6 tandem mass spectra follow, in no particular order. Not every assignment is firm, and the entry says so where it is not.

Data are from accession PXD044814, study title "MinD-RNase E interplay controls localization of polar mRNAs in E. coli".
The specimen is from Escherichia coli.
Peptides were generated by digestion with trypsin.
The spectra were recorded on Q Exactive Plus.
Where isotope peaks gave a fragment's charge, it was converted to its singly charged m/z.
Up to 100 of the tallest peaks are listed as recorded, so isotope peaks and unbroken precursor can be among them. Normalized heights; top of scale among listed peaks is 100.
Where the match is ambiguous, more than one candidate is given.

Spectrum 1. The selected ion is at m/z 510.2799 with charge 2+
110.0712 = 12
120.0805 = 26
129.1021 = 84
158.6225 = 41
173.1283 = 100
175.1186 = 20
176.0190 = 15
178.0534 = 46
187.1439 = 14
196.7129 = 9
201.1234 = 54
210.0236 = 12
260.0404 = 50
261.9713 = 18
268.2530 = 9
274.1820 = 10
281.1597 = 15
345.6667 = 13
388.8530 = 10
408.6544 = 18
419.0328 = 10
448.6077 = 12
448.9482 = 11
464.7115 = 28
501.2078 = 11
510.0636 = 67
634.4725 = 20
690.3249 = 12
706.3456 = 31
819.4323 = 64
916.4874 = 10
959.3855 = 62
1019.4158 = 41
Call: TVIGFGSPNK, 0.60; alternatively anything else, 0.40
Measured neutral mass: 1018.545 Da
Matched peaks:
y7: 706.3456
y8: 819.4323
b2: 201.1234
y1-H2O: 129.1021
a2: 173.1283
imm(F): 120.0805

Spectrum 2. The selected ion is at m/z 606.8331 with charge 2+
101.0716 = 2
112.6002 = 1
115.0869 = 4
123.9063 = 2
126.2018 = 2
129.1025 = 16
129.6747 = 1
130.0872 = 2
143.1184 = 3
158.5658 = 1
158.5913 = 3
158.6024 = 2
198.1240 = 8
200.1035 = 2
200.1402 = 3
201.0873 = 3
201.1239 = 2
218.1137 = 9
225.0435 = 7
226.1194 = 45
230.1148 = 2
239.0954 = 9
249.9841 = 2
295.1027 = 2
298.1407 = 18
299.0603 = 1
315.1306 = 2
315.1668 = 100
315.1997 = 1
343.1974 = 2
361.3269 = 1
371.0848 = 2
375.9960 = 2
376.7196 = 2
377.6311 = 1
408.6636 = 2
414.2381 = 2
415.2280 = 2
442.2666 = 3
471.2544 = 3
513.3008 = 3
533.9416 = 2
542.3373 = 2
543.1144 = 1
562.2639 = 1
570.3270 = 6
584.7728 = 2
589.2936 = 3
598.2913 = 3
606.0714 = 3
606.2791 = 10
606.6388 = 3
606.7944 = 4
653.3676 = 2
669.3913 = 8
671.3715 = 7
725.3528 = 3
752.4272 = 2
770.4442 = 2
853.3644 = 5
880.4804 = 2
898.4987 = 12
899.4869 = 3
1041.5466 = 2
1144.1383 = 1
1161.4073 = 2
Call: no confident match
Measured neutral mass: 1211.652 Da

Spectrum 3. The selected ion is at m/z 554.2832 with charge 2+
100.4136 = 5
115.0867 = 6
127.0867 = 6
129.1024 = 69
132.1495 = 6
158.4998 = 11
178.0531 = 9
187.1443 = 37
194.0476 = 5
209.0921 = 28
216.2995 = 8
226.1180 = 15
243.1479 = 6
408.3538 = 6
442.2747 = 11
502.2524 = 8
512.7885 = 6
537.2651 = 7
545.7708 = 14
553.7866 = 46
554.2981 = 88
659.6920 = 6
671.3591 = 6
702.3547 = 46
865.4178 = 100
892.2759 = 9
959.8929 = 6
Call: NKYMELGPR, 0.65; alternatively anything else, 0.35
Measured neutral mass: 1106.552 Da
Matched peaks:
y4: 442.2747
y6: 702.3547
y7: 865.4178
b2: 243.1479
b2-NH3: 226.1180
p-NH3 2+: 545.7708

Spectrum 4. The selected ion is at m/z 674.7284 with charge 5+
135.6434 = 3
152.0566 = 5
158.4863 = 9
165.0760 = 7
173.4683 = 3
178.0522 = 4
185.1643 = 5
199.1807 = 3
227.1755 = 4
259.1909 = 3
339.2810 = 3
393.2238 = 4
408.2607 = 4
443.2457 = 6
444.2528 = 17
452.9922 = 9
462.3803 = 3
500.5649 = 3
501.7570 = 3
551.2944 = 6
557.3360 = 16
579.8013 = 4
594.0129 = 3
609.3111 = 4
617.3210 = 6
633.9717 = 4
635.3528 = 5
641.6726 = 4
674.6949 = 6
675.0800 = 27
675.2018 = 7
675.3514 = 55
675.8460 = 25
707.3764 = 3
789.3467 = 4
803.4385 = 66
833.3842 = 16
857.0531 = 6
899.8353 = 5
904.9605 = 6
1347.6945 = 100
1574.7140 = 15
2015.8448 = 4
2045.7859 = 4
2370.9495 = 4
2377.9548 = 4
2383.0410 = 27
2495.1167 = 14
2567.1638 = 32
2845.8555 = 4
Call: no confident match
Measured neutral mass: 3368.606 Da

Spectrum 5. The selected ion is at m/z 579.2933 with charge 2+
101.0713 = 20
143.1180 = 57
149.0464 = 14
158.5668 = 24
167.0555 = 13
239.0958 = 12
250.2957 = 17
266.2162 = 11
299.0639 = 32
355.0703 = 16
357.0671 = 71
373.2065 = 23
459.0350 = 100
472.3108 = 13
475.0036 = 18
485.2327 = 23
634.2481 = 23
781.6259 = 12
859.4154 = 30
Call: AVQSGNVEPEK, 0.60; alternatively anything else, 0.40
Measured neutral mass: 1156.572 Da
Matched peaks:
y3: 373.2065
y8: 859.4154
y4-NH3: 485.2327
a2: 143.1180
imm(Q): 101.0713

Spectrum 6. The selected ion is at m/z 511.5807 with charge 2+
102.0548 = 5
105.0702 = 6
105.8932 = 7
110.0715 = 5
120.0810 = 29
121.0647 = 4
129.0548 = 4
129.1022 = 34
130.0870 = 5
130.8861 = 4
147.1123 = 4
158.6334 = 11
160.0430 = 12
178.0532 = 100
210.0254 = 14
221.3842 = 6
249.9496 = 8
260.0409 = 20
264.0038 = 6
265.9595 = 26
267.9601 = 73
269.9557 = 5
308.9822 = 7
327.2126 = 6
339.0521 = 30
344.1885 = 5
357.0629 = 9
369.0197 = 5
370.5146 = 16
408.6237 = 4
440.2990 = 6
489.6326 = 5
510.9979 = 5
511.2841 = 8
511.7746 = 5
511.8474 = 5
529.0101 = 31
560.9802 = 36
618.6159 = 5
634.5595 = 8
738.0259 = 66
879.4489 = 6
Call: not identified
Measured neutral mass: 1021.147 Da